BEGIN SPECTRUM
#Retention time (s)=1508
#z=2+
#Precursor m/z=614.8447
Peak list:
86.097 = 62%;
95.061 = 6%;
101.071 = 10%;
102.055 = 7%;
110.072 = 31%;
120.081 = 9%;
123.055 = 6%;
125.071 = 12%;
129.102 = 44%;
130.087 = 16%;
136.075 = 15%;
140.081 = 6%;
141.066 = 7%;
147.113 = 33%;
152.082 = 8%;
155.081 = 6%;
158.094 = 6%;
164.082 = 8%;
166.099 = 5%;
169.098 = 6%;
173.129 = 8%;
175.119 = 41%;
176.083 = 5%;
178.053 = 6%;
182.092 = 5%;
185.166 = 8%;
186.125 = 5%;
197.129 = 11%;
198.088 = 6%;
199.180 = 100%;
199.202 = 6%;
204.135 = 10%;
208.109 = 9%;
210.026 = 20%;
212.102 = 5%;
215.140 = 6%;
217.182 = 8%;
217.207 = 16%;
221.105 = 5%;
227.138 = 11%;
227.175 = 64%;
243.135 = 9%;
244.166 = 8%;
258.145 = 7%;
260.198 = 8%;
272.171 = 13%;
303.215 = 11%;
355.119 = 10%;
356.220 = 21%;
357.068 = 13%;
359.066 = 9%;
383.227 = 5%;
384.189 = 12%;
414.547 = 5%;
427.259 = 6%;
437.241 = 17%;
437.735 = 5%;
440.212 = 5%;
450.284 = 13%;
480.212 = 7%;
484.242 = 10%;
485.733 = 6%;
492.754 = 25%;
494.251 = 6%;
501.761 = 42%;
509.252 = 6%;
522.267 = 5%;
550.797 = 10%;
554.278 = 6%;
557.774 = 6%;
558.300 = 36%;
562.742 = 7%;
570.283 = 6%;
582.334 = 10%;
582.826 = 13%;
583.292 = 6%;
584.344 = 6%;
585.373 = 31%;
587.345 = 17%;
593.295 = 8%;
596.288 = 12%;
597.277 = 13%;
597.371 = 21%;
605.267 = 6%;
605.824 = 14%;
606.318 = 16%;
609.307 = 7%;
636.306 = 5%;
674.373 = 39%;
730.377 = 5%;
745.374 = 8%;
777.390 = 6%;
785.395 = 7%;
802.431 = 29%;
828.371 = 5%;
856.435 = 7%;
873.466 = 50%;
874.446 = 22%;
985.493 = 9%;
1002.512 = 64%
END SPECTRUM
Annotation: {"y(1)+ +K": 147.11, "y(2)+ +R": 303.22, "y(3)+ +F": 450.28, "y(4)+ +H": 587.35, "y(5)+ +S": 674.37, "y(6)+ +Q": 802.43, "y(7)+ +A": 873.47, "y(7)++": 437.24, "y(8)+ +E": 1002.51, "y(8)++": 501.76, "y(9)++ +L": 558.30, "b(2)+ +LL": 227.18, "b(3)+ +E": 356.22, "b(4)+ +A": 427.26, "y(1)-H2O+": 129.10, "y(1)-NH3+": 130.09, "y(6)-NH3+": 785.40, "y(7)-NH3+": 856.44, "y(8)-NH3+": 985.49, "y(8)-H2O++": 492.75, "a(2)+": 199.18, "int(LE-CO)": 215.14, "int(LE)": 243.14, "imm L/I": 86.10, "imm Q": 101.07, "imm E": 102.06, "imm H": 110.07, "imm F": 120.08}
Top candidate: LLEAQSHFRK
P(correct): 99%
Alternatives: none
Formula: C55H89N17O15
Error: +2.0 ppm
Explained intensity: 54%
From protein: Spectrin alpha chain, non-erythrocytic 1 (Sptan1, P16546)
Taxon: Mus musculus
Precursor neutral mass: 1227.675 Da

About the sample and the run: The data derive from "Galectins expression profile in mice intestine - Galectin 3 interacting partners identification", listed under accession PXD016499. Biological source: Mus musculus. Sample details: strain: C57BL/6; material: jejunum enterocytes. Enzyme: trypsin. Fragmentation technique: HCD.